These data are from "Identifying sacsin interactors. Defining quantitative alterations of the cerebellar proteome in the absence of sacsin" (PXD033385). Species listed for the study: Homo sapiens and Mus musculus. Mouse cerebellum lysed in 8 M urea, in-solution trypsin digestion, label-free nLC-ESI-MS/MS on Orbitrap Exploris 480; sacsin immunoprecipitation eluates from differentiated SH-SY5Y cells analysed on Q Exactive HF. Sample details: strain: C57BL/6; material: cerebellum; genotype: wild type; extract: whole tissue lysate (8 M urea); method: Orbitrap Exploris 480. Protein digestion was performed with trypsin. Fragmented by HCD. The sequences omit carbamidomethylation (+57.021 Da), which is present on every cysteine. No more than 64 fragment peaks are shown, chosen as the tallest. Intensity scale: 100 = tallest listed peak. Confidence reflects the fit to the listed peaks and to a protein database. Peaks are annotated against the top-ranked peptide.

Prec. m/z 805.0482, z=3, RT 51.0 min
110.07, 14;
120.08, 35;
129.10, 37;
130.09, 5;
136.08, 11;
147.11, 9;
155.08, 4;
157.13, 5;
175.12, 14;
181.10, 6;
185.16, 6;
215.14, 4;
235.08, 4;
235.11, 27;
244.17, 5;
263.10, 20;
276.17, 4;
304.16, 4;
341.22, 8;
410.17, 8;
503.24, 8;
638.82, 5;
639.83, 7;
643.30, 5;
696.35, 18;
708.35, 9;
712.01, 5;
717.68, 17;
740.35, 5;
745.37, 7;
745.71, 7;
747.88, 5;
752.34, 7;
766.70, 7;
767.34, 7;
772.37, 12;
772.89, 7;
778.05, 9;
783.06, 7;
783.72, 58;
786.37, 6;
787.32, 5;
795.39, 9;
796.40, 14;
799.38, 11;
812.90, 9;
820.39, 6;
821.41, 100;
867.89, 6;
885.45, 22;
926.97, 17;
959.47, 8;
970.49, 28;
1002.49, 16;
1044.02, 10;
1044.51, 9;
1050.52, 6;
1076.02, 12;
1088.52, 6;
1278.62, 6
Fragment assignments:
  120.08 imm(F)
  175.12 y1
  235.11 a2
  263.10 b2
  410.17 b3
  708.35 y11²⁺
  717.68 y17³⁺
  772.89 y12²⁺
  783.72 p-CH4SO³⁺
  799.38 p-NH3³⁺
  812.90 y13-NH3²⁺
  821.41 y13²⁺
  885.45 y14²⁺
  970.49 y16-CH4SO²⁺
  1002.49 y16²⁺
  1044.02 y17-CH4SO²⁺
  1076.02 y17²⁺
Sequence: DFFSM(ox)KPEWENLNQSNVRR - 90%
Elemental formula: C105H157N31O33S
Intensity explained: 54%
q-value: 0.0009
Order not fixed by the main ion series: D1-F2, S4-M5, W9-R18